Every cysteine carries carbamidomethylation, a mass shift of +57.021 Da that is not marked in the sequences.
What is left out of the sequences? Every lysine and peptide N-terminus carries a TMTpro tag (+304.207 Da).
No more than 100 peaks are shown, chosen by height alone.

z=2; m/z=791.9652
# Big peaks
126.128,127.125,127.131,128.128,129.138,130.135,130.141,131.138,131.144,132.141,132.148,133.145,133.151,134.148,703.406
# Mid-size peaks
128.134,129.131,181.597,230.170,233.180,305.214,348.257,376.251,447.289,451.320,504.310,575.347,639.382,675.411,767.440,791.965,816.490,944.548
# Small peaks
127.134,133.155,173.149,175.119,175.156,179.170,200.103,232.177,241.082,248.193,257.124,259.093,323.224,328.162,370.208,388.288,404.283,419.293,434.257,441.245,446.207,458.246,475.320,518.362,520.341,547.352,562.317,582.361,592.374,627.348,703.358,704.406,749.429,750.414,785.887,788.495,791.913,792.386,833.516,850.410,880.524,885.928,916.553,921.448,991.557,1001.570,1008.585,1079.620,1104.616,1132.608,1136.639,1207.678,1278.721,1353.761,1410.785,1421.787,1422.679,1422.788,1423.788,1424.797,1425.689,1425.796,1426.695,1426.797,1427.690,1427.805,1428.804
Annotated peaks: y1 +K at 451.320; y2 +M at 582.361; y3 +G at 639.382; y4 +Q at 767.440; y5 +I at 880.524; y6 +Q at 1008.585; y7 +A at 1079.620; y8 +G at 1136.639; y9 +A at 1207.678; b1 +A at 376.251; b2 +A at 447.289; b3 +G at 504.310; b4 +A at 575.347; b5 +Q at 703.406; b6 +I at 816.490; b7 +Q at 944.548; b8 +G at 1001.570; b9 +M at 1132.608; y4-H2O at 749.429; y4-NH3 at 750.414; y6-NH3 at 991.557; a1 at 348.257; a2 at 419.293; a4 at 547.352; a5 at 675.411; a6 at 788.495; a7 at 916.553; a9 at 1104.616; precursor^2+ at 791.965; AQ internal at 200.103; GAQ internal at 257.124; AGAQ internal at 328.162; QIQ internal at 370.208; AQIQ internal at 441.245; whole tag at 305.214; reporter at 126.128; reporter at 127.125; reporter at 127.131; reporter at 127.134; reporter at 128.128; reporter at 128.134; reporter at 129.131; reporter at 129.138; reporter at 130.135; reporter at 130.141; reporter at 131.138; reporter at 131.144; reporter at 132.141; reporter at 132.148; reporter at 133.145; reporter at 133.151; reporter at 133.155; reporter at 134.148; b5 isotope at 704.406
Rank 1: AAGAQIQGMK 99%
Mods: only the fixed ones
Molecular formula: C56[13C]14H121N15[15N]4O19S
Share of listed intensity explained: 89%
Cleavages seen: 9 of 9
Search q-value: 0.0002
Residues whose order the peaks leave open: none

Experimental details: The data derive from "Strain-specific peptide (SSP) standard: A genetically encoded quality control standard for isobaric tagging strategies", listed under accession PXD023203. The sample comes from Mus musculus. Experimental condition: material: liver; mixed channels: liver from 8 mouse strains (129S1/SvImJ, A/J, C57BL/6J, CAST/EiJ, NOD/ShiLtJ, NZO/HlLtJ, PWK/PhJ, WSB/EiJ). The digestion used trypsin. The spectra come from Orbitrap Eclipse, and fragmentation was by HCD.